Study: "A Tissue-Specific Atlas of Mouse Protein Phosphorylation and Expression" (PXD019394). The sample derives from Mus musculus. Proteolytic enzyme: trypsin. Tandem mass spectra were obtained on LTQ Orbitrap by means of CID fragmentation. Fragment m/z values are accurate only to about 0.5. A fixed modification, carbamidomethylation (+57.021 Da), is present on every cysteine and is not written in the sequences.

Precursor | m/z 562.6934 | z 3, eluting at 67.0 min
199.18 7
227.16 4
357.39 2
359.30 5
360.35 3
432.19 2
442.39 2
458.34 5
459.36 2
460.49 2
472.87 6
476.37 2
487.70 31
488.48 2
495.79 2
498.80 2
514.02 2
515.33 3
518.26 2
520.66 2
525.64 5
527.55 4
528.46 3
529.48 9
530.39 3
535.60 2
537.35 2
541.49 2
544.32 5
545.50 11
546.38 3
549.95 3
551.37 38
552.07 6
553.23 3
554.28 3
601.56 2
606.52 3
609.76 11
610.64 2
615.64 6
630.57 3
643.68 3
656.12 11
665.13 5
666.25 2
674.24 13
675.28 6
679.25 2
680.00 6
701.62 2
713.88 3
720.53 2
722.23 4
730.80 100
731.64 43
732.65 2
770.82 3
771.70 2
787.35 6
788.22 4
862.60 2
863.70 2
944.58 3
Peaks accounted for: 515.33: y5; 862.60: y8; 495.79: y9(2+); 609.76: y11(2+); 674.24: y12(2+); 730.80: y13(2+); 487.70: y13(3+); 227.16: b2; 529.48: b9(2+); 199.18: a2
Possible peptides:
  LILENLKPHLLAALK [0.99]
PTMs: none | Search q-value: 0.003 | From protein: Sacsin (Sacs, Q9JLC8) | Protein's organism: Mus musculus | Precursor neutral mass: 1685.058 Da | Residues the ladder does not order: N5-L6, P8-H9, L11-K15